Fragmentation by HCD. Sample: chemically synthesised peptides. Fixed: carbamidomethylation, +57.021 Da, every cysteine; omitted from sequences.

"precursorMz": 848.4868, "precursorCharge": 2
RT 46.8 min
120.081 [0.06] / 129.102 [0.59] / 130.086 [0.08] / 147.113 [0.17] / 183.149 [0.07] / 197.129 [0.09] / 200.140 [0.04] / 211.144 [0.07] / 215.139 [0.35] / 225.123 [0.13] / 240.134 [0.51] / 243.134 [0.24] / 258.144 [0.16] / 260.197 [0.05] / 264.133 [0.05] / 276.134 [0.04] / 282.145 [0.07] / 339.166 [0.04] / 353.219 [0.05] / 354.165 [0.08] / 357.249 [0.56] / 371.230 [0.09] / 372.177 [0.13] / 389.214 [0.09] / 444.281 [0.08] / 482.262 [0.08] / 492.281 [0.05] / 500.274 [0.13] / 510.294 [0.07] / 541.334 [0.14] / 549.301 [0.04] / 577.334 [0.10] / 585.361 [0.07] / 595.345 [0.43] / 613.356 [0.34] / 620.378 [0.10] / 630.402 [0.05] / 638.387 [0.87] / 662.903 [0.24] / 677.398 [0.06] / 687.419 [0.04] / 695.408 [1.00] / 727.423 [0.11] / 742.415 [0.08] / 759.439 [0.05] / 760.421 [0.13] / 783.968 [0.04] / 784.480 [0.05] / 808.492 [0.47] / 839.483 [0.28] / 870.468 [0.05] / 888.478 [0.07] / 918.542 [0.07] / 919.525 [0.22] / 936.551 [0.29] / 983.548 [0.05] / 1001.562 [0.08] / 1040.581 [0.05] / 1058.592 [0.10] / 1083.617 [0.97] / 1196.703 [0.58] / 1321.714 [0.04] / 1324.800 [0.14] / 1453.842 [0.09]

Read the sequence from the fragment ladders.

At charge 2+, a precursor m/z of 848.4868 gives a neutral mass of 1694.959 Da.

y fragments, read from the C-terminus, starting with one water and one proton (19.018):
y1 147.113: +128.095 = K
y2 260.197: +113.084 = L/I
y3 357.249: +97.052 = P
y4 444.281: +87.032 = S
y5 541.334: +97.053 = P
y6 638.387: +97.053 = P
y7 695.408: +57.021 = G
y8 808.492: +113.084 = L/I
y9 936.551: +128.059 = Q
y10 1083.617: +147.066 = F
y11 1196.703: +113.086 = L/I
y12 1324.800: +128.097 = K
y13 1453.842: +129.042 = E
MH+ exceeds the last y ion by 242.12, corresponding to a gap, perhaps E + L/I, or K + N

b ions, from the N-terminus, starting at a proton (1.007):
b2 243.134: +242.127 = a gap, perhaps E + L/I, or K + N
b3 372.177: +129.043 = E
b4 500.274: +128.097 = K
b5 613.356: +113.082 = L/I
b6 760.421: +147.065 = F
b7 888.478: +128.057 = Q
b8 1001.562: +113.084 = L/I
b9 1058.592: +57.030 = G

From these steps alone: [242.127 Da]EKLFQLGPPSPLK. L = Leu or Ile.

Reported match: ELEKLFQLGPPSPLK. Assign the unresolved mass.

The gap of 242.127 is EL, calculated 242.127.
Peptide mass: 1694.961 Da (calculated).

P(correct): 0.99
Labelled peaks: imm. F 120.08, y1-H2O 129.10, y1-NH3 130.09, y1 147.11, int(PL-CO) 183.15, int(PL) 211.14, a2 215.14, b2-H2O 225.12, int(EK-H2O) 240.13, b2 243.13, int(EK) 258.14, y2 260.20, int(PPS-H2O) 264.13, int(FQ) 276.13, int(PPS) 282.15, int(GPPS) 339.17, int(LEK-H2O) 353.22, b3-H2O 354.17, y3 357.25, int(LEK) 371.23, b3 372.18, y4 444.28, b4-H2O 482.26, b8-H2O^2 492.28, b4 500.27, y5 541.33, a5 585.36, b5-H2O 595.35, b5 613.36, y6-H2O 620.38, y6 638.39, y12^2 662.90, y7-H2O 677.40, y7 695.41, y13^2 727.42, b6-H2O 742.42, b6 760.42, y14^2 783.97, y8 808.49, prec-H2O^2 839.48, b7-H2O 870.47, b7 888.48, y9-H2O 918.54, y9-NH3 919.53, y9 936.55, b8-H2O 983.55, b8 1001.56, b9-H2O 1040.58, b9 1058.59, y10 1083.62, y11 1196.70, b12-H2O 1321.71, y12 1324.80, y13 1453.84